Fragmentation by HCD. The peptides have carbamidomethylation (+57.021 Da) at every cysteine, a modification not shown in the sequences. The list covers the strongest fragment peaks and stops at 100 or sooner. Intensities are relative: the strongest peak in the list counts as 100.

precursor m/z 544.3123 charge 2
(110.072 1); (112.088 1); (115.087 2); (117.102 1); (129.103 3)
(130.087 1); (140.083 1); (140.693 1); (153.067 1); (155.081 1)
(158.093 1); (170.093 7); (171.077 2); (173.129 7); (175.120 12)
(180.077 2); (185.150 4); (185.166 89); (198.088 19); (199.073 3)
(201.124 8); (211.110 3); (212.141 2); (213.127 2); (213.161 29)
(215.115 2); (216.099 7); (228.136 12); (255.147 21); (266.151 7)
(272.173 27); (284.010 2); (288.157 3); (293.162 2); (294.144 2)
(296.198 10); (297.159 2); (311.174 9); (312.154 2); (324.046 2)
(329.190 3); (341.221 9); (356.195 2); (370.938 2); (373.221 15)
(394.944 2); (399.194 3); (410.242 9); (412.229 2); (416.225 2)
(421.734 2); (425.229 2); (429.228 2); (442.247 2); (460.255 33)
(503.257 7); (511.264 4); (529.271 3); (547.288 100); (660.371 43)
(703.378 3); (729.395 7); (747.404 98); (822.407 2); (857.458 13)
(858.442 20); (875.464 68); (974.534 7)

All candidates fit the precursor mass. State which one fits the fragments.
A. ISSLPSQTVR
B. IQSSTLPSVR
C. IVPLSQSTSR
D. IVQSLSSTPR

The answer is IVQSLSSTPR, option D.

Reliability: 0.99
Peak identities:
y1 +R	175.120
y2 +P	272.173
y3 +T	373.221
y4 +S	460.255
y5 +S	547.288
y6 +L	660.371
y7 +S	747.404
y8 +Q	875.464
y9 +V	974.534
b2 +IV	213.161
b3 +Q	341.221
y1-NH3	158.093
y2-NH3	255.147
y3-NH3	356.195
y4-H2O	442.247
y5-H2O	529.271
y7-H2O	729.395
y8-H2O	857.458
y8-NH3	858.442
y8-H2O^2	429.228
b4-H2O	410.242
a2	185.166
internal SL-CO	173.129
internal QS-H2O	198.088
internal SL	201.124
internal QS	216.099
internal VQ	228.136
internal SLS	288.157
immonium R-NH3	112.088